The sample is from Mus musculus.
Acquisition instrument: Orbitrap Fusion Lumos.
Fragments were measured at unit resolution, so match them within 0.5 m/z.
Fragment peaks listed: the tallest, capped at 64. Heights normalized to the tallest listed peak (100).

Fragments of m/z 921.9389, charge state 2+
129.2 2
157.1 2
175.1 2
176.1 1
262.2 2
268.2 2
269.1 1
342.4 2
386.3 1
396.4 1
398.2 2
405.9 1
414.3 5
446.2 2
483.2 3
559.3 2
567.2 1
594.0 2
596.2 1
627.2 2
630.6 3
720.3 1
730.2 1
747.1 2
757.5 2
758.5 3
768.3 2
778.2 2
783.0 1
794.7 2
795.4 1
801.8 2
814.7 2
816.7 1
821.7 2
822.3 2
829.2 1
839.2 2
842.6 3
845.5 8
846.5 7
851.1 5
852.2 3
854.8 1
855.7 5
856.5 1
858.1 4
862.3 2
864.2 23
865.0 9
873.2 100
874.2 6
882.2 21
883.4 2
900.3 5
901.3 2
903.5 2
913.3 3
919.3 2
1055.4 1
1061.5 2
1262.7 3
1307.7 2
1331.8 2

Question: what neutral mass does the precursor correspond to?
(m/z − 1.00728) × 2 = 1841.863 Da.

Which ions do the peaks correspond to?
175.1 = y1, 758.5 = y8, 845.5 = y9, 1061.5 = y11, 1262.7 = y13, 414.3 = b3, 883.4 = b7, 483.2 = b4-H3PO4, 900.3 = b8-H3PO4, 129.2 = a1, 873.2 = precursor-H3PO4²⁺, 901.3 = b8-H3PO4 iso1

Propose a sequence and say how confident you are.
1) RKES[+79.9663]SNTDSAGALGTLR, highly likely
2) RKESS[+79.9663]NTDSAGALGTLR, less likely
The fragments leave the site open.

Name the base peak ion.
m/z 873.2 is labelled precursor-H3PO4²⁺, which refers to the whole peptide after loss of phosphoric acid.

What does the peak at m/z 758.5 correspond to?
The signal at m/z 758.5 is annotated y8: the last 8 residues (AGALGTLR), charge 1+.